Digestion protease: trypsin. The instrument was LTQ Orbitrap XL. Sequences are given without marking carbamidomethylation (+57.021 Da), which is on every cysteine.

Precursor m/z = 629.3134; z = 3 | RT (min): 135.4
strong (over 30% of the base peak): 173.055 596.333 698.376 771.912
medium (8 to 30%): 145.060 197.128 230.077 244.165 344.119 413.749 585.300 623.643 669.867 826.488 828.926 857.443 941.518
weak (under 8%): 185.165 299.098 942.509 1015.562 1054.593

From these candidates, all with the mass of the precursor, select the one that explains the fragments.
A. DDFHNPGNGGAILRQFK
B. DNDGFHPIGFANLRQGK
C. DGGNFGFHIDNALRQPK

C

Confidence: 99%
Marked peaks: 145.060 [a_2] | 173.055 [b_2] | 230.077 [b_3] | 244.165 [y_2] | 344.119 [b_4] | 413.749 [y_7 2+] | 596.333 [y_10 2+] | 623.643 [p-NH3 3+] | 669.867 [y_11 2+] | 698.376 [y_12 2+] | 771.912 [y_13 2+] | 826.488 [y_7] | 828.926 [y_14 2+] | 857.443 [y_15 2+] | 941.518 [y_8] | 1054.593 [y_9]